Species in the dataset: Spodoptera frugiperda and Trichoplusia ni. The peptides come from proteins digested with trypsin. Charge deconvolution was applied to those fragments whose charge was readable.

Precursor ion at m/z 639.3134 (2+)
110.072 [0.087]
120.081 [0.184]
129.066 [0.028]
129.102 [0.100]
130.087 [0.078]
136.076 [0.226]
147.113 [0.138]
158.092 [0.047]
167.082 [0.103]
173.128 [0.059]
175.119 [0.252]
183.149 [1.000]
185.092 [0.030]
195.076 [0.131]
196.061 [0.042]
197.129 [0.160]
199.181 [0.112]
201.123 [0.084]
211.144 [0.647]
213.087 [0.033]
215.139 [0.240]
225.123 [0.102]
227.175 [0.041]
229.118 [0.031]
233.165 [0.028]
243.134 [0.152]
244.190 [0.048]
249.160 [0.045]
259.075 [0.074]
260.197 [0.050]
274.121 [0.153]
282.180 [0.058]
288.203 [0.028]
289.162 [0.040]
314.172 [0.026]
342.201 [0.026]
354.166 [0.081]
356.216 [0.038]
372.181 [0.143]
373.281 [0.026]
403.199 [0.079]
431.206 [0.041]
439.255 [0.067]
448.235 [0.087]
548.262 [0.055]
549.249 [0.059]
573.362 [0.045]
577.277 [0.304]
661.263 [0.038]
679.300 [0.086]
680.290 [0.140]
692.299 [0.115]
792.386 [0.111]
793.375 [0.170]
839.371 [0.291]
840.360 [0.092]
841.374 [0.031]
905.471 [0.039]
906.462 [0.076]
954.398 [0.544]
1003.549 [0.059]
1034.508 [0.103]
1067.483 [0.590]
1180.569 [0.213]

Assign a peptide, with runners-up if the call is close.
PLIDFDEC[+57.0215]LR
ID confidence: confident, 99%

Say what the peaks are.
120.081 -> imm F | 158.092 -> y1-NH3 | 175.119 -> y1 | 183.149 -> a2 | 199.181 -> internal LI-CO | 201.123 -> internal ID-CO | 211.144 -> b2 | 227.175 -> internal LI | 229.118 -> internal ID | 274.121 -> internal C[+57.0215]L | 288.203 -> y2 | 342.201 -> internal LID | 431.206 -> y3-NH3 | 439.255 -> b4 | 448.235 -> y3 | 577.277 -> y4 | 692.299 -> y5 | 839.371 -> y6 | 954.398 -> y7 | 1067.483 -> y8 | 1180.569 -> y9

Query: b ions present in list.
b2 and b4.